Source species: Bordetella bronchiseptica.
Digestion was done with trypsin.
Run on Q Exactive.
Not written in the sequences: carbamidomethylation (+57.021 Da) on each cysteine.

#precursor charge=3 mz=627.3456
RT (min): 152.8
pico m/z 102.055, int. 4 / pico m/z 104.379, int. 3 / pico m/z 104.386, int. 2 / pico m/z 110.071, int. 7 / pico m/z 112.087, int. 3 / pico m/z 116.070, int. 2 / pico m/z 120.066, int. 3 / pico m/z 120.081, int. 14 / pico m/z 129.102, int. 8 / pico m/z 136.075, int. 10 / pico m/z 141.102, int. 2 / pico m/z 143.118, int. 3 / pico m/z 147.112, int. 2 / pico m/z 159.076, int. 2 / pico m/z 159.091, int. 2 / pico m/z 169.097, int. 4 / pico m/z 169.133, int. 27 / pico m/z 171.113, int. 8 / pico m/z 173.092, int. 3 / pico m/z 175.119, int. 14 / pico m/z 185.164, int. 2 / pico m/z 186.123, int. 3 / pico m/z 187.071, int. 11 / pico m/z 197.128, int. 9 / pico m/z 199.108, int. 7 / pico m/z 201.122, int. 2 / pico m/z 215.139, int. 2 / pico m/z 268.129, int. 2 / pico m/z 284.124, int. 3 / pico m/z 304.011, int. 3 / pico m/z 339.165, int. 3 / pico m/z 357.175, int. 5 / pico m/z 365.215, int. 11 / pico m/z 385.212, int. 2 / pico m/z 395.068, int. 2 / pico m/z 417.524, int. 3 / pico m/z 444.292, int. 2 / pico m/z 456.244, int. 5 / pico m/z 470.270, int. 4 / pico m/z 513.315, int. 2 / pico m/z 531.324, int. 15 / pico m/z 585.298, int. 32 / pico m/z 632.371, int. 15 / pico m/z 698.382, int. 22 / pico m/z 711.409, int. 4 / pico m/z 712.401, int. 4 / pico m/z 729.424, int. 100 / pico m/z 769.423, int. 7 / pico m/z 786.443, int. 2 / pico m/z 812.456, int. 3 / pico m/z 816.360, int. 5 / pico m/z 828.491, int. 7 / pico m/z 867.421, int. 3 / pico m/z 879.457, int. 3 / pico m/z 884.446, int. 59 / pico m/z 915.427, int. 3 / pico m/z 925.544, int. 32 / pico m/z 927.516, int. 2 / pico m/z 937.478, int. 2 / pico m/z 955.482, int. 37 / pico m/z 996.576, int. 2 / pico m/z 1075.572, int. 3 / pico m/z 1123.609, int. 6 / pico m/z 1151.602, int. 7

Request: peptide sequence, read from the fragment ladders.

Given a precursor m/z of 627.3456 and a charge of 3+, the neutral mass equals 1879.015 Da.

We read the y series from the C-terminus, starting from water plus a proton (19.018):
y1 175.119: +156.101 = R
y? 444.292: +269.173 = a gap, perhaps L/I + R
y? 531.324: +87.032 = S
y? 632.371: +101.047 = T
y? 729.424: +97.053 = P
y? 828.491: +99.067 = V
y? 925.544: +97.053 = P
y? 996.576: +71.032 = A
Step from the final y ion to the whole peptide (MH+): 883.45 = an unread stretch

From the N-terminus, the b series, with one proton (1.007) as its origin:
b? 470.270: +469.263 = an unread stretch
b? 585.298: +115.028 = D
b? 698.382: +113.084 = L/I
b? 769.423: +71.041 = A
b? 884.446: +115.023 = D
b? 955.482: +71.036 = A
b? 1151.602: +196.120 = a gap, perhaps P + V

Reading, N- to C-terminus: {469.263}DLADAPVPTS{269.173}R (unresolved stretches are given as masses). Each L may be isoleucine.

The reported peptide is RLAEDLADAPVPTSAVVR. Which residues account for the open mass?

Gap 469.263 -> RLAE (469.265)
Gap 269.173 -> AVV (269.174)
Calculated mass 1879.016 Da; observed 1879.015 Da.

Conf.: 0.99
Fragment ions: 102.055 [imm E], 112.087 [imm R-NH3], 141.102 [int AP-CO], 143.118 [int AV-CO], 159.076 [int SA], 169.097 [int AP], 169.133 [int PV-CO], 171.113 [int AV], 175.119 [y1], 187.071 [int AD], 197.128 [int PV], 199.108 [int PT], 284.124 [int DAP], 357.175 [int PTSA], 365.215 [y7^2], 385.212 [b7^2], 444.292 [y4], 456.244 [int PTSAV], 470.270 [b4], 513.315 [y5-H2O], 531.324 [y5], 585.298 [b5], 632.371 [y6], 698.382 [b6], 711.409 [y7-H2O], 712.401 [y7-NH3], 729.424 [y7], 769.423 [b7], 828.491 [y8], 867.421 [b8-NH3], 884.446 [b8], 925.544 [y9], 937.478 [b9-H2O], 955.482 [b9], 996.576 [y10], 1123.609 [a11], 1151.602 [b11]